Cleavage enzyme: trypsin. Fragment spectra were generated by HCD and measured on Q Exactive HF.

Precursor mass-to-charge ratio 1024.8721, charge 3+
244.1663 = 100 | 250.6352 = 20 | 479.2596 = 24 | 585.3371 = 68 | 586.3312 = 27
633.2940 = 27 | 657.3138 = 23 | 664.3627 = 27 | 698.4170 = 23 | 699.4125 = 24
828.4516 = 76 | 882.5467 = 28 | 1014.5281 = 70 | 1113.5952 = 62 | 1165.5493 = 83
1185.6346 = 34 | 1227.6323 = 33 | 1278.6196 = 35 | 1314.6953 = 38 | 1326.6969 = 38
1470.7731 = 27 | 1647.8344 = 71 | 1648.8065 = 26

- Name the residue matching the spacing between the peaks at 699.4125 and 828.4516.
  The gap equals 129.0391 and corresponds to glutamate (E), which has a residue mass of 129.0426.

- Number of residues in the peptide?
  Residues: 27.

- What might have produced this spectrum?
  KSLEQIEWVNVVGEFEDSTALINNLPK
Confidence in the match: 99%

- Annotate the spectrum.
  244.1663,y2
585.3371,y5
698.4170,y6
882.5467,y8
1185.6346,y11
1314.6953,y12
1647.8344,y15
586.3312,b5
699.4125,b6
828.4516,b7
1014.5281,b8
1113.5952,b9
1227.6323,b10
1326.6969,b11

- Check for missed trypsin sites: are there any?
  Yes, 1: after K1.

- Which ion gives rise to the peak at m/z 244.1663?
  m/z 244.1663 is due to y2, that is, the last 2 residues (PK), charge 1+.